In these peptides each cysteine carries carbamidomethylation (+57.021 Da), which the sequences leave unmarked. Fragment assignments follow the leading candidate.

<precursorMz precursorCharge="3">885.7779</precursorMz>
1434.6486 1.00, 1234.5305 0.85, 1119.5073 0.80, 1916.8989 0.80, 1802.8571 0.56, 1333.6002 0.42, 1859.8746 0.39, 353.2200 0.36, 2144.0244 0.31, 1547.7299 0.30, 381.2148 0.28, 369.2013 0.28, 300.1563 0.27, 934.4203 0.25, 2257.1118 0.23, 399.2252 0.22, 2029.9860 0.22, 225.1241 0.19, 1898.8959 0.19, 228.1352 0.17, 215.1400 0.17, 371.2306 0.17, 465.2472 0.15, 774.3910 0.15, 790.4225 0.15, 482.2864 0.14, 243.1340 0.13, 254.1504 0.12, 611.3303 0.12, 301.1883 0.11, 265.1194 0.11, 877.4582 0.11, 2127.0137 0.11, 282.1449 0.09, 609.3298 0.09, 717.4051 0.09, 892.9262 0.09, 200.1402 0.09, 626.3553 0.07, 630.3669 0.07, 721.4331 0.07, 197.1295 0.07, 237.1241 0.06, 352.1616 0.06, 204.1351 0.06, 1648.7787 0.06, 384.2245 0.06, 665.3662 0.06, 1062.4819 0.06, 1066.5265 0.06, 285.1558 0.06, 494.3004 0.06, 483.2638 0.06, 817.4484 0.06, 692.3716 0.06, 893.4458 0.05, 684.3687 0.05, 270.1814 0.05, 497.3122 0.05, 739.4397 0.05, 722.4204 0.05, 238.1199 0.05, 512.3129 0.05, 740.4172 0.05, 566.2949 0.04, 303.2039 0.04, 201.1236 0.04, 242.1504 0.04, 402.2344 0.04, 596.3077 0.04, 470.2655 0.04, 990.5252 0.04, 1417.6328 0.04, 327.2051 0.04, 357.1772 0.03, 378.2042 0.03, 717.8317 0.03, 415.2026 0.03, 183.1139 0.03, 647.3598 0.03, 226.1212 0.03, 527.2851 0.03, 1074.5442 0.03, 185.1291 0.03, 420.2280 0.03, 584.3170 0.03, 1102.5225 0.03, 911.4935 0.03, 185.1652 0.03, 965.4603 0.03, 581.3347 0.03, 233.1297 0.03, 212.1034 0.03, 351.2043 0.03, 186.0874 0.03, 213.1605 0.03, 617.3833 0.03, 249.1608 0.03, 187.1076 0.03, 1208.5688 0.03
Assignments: int(TV-H2O) 183.11; int(VI-CO) 185.17; int(GQ) 186.09; int(IN-CO) 200.14; int(TV) 201.12; int(GGP) 212.10; int(VI) 213.16; a2 215.14; b2-H2O 225.12; int(IN) 228.14; y4-NH3²⁺ 233.13; b2 243.13; int(LGV) 270.18; b3-H2O 282.14; int(NIG) 285.16; b3 300.16; int(VIN) 327.21; y3 369.20; a4 371.23; b4-H2O 381.21; int(GVIN) 384.22; b4 399.23; int(PGTIT) 470.27; y4 482.29; b5-H2O 494.30; b5 512.31; b6-NH3 609.33; y5 611.33; b6 626.36; y12²⁺ 717.83; b7-H2O 721.43; b7 739.44; y6 774.39; y16-H2O²⁺ 892.93; y7 934.42; b11-NH3 990.53; y8 1062.48; y9 1119.51; y10 1234.53; y11 1333.60; y12-NH3 1417.63; y12 1434.65; y13 1547.73; y14 1648.78; y16 1802.86; y17 1859.87; y18-H2O 1898.90; y18 1916.90; y19 2029.99; y20-NH3 2127.01; y20 2144.02; y21 2257.11
ID: ELGVINIGGPGTITVDGQCYEIGHR
Match probability: 99%
Mods: only the fixed ones
Calculated mass: 2654.3122 Da
Intensity explained: 78%
Bonds covered: 20 of 24
Neutral mass: 2654.312 Da
Stretches of unproven order: E1-L2, P10-G11, G23-R25

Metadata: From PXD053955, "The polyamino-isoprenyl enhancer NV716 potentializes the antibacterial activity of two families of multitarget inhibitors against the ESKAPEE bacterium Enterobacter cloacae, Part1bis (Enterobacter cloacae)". The sample material stems from Enterobacter cloacae. Sample details: strain: ATCC 23355; material: cell lysate; extract: streptavidin enrichment of click-labelled proteins. Proteolysis: trypsin. What were the spectra measured on? Q Exactive Plus. The peak lists were processed by MaxQuant, which moves fragments of known charge to their 1+ m/z.